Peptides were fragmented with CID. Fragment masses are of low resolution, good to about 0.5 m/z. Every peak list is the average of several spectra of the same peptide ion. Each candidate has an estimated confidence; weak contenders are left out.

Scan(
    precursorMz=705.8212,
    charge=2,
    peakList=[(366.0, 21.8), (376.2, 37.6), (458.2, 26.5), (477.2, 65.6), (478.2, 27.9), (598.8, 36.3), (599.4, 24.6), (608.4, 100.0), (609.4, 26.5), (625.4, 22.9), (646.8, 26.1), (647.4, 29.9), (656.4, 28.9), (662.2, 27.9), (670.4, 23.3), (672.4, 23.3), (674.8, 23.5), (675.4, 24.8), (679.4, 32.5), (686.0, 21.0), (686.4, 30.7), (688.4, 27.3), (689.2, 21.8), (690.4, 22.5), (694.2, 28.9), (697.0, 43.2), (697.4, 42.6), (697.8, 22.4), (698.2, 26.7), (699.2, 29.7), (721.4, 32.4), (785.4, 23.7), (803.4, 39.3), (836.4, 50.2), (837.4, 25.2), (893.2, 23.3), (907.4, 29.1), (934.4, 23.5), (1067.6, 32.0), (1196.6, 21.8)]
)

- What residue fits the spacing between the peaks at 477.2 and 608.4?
  Subtraction gives 131.2, which matches the residue mass of methionine (M) (131.0).

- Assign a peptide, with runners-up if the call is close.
  TLEC[+57.0215]ADIMTGGSR
Estimated probability: 0.99

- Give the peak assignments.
  y4 376.2 | y5 477.2 | y5 iso1 478.2 | y11++ 598.8 | y6 608.4 | y6 iso1 609.4 | b6 690.4 | p-H2O++ 697.0 | y7 721.4 | b7-H2O 785.4 | b7 803.4 | y8 836.4 | y8 iso1 837.4 | y9 907.4 | b8 934.4 | y10 1067.6 | y11 1196.6

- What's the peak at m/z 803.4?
  m/z: 803.4 | Ion: b7 | Description: the first 7 residues (TLECADI), charge 1+

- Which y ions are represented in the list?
  y4, y5, y6, y7, y8, y9, y10 and y11.

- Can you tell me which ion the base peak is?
  The peak at m/z 608.4 comes from y6, that is, the last 6 residues (MTGGSR), charge 1+.